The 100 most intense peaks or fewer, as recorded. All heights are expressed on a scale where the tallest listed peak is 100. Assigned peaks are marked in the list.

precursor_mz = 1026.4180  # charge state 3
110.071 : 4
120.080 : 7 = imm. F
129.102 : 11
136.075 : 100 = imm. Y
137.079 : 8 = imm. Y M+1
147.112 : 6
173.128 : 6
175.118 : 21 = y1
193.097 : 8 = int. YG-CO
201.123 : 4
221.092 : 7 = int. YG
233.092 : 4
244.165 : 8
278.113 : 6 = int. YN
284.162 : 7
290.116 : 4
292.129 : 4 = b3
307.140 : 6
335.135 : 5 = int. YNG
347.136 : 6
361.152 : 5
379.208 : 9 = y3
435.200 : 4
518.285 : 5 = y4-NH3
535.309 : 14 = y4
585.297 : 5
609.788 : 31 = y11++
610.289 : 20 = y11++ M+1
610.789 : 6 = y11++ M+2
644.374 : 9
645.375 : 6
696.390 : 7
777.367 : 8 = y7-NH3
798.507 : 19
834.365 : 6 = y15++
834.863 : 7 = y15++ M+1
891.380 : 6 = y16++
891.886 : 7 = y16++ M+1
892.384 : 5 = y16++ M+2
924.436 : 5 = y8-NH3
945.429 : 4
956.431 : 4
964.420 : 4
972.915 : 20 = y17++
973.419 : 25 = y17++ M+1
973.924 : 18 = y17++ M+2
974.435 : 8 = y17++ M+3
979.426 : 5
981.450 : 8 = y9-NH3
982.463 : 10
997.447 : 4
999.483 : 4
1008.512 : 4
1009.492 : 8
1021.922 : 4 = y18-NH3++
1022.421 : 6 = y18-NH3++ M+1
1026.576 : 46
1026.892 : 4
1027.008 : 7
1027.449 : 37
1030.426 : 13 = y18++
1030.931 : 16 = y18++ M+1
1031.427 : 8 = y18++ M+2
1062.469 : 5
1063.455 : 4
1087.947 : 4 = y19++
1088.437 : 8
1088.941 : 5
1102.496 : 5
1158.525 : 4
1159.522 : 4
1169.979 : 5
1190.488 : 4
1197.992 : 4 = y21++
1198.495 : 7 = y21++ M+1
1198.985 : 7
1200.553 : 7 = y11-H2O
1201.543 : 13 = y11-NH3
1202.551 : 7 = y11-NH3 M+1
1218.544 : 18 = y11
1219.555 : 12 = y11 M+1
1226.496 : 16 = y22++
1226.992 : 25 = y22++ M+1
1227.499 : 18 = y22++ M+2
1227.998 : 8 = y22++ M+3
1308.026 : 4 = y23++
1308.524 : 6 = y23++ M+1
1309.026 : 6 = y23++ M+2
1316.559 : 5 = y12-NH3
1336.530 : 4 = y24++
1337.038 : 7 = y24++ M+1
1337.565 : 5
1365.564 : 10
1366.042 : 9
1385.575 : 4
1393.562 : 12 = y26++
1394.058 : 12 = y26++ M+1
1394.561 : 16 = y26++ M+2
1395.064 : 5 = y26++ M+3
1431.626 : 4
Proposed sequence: GAYGGGYGGYDDYNGYNDGYGFGSDRFGR (confidence 99%)
Modifications: none
Monoisotopic mass: 3076.2285 Da
Error: +1.2 ppm
Matched intensity: 65%
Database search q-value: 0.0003
Protein: Heterogeneous nuclear ribonucleoprotein H (HNRNPH1, P31943)
Protein positions: 234-262
Measured neutral mass: 3076.232 Da

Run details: Derived from Homo sapiens. The study asks which human proteins physically associate with Amuc_2172, a GCN5-related acetyltransferase from Akkermansia muciniphila that acts as a histone lactylation transferase. HEK293T cells expressing Flag-tagged Amuc_2172 or a control vector were subjected to anti-Flag immunoprecipitation, and the co-purified proteins were identified by LC-MS/MS. Experimental condition: strain: HEK293T; material: cells; genotype: control vector; treatment: control (empty vector); extract: anti-Flag immunoprecipitation. The proteins were cleaved with trypsin. Mass spectrometer Orbitrap Fusion Lumos, fragmentation HCD.